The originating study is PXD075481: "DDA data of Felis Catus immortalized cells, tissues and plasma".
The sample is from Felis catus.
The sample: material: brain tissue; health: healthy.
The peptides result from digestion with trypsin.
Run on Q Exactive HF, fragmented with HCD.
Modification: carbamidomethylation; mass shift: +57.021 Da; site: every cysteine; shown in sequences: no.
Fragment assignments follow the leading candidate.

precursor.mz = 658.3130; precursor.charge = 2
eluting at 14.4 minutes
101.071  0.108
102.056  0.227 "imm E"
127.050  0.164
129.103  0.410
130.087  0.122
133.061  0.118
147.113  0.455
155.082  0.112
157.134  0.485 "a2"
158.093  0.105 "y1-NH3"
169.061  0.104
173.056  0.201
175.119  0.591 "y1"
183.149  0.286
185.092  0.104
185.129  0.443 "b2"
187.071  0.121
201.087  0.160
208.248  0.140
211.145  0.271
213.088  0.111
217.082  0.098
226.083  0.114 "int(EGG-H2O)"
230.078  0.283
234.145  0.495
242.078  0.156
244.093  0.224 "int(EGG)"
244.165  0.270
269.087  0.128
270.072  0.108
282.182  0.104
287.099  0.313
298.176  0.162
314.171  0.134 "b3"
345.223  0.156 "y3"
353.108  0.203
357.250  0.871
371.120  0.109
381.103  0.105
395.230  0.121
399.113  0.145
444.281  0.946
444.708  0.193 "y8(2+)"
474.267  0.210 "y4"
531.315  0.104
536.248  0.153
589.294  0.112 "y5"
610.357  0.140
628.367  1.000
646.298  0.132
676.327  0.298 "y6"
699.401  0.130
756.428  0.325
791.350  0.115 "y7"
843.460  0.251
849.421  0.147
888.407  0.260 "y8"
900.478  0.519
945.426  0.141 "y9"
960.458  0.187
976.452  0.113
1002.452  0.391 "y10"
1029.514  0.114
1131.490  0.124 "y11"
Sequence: LAEGGPDSDEAVR [very high]
PTMs: none; Formula: C53H86N16O23; Calculated monoisotopic mass: 1314.6052 Da; Precursor error: +4.8 ppm; Protein match: FAM234A/B beta-propeller domain-containing protein (FAM234A, A0ABI7WJM2); Location: 561-573; Species: Felis catus; Measured neutral mass: 1314.611 Da; Order taken from the database: L1-A2, A11-V12